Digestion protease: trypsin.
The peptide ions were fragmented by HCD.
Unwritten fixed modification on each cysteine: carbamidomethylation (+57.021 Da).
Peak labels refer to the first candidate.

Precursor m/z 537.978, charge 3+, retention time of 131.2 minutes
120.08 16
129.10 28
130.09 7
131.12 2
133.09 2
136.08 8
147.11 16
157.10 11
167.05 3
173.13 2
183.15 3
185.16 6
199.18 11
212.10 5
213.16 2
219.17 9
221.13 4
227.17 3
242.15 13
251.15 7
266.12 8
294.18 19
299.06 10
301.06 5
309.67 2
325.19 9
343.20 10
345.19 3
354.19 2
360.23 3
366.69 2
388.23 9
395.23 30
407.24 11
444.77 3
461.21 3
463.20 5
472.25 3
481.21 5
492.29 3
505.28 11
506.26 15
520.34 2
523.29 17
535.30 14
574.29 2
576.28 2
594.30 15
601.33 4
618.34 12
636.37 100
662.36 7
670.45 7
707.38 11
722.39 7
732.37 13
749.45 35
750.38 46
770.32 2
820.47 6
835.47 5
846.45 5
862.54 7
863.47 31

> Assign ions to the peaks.
120.08 (Imm-F), 129.10 (a1), 130.09 (y1-NH3), 147.11 (y1), 157.10 (b1), 199.18 (LI-CO internal), 227.17 (LI internal), 242.15 (LQ internal), 251.15 (IH internal), 266.12 (HQ internal), 294.18 (y2), 309.67 (b5-H2O^2), 325.19 (LQT-H2O internal), 343.20 (LQT internal), 366.69 (b6-H2O^2), 395.23 (y3), 407.24 (b3), 481.21 (HQTN internal), 505.28 (y4-H2O), 506.26 (y4-NH3), 523.29 (y4), 535.30 (b4), 618.34 (b5-H2O), 636.37 (y5), 749.45 (y6), 835.47 (a7), 846.45 (b7-NH3), 862.54 (y7), 863.47 (b7)

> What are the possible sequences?
(+43.01)-LIHQTNLILQTFK
How sure: 0.99

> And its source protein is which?
Programmed cell death protein 10 (PDCD10, Q9BUL8), residues 197 to 209.

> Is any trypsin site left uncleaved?
None were missed.

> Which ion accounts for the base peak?
The peak at m/z 636.37 comes from y5, that is, the last 5 residues (LQTFK), charge 1+.

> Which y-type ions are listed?
y1, y2, y3, y4, y5, y6 and y7.